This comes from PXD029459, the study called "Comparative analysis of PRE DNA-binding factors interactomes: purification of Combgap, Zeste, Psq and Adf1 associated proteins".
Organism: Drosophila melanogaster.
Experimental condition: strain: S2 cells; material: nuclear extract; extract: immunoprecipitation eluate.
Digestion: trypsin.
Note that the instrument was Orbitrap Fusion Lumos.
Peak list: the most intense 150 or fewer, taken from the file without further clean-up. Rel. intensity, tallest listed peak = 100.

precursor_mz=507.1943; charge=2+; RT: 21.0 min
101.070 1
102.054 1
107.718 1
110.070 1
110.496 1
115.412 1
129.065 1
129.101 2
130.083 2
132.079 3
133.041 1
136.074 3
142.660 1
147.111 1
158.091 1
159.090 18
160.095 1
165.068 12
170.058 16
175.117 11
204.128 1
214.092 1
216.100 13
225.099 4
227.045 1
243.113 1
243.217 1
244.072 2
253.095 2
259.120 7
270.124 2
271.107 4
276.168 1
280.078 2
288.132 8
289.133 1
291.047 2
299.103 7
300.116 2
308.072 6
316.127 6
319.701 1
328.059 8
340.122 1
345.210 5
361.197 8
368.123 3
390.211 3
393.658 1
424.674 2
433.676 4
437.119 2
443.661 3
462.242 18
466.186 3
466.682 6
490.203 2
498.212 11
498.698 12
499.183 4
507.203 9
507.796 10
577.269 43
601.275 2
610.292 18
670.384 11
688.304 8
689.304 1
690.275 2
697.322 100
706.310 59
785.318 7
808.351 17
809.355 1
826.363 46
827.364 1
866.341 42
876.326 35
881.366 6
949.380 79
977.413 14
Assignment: M[Oxidation]C[Carbamidomethyl]EDTWR, firm, 99%
Modified residues: oxidation on M1 and carbamidomethylation on C2; Precursor mass error: -0.2 ppm; Explained intensity: 30%; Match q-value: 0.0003; Protein's organism: Drosophila melanogaster
Assigned peaks: 102.05 is E immonium; 133.04 is C(cam) immonium; 158.09 is y1-NH3+; 159.09 is W immonium; 160.10 is W immonium M+1; 175.12 is y1+; 244.07 is b2-CH4SO+; 280.08 is a2+; 308.07 is b2+; 361.20 is y2+; 424.67 is y6-H2O++; 433.68 is y6++; 437.12 is b3+; 462.24 is y3+; 577.27 is y4+; 688.30 is y5-H2O+; 689.30 is y5-H2O+ M+1; 706.31 is y5+; 866.34 is y6+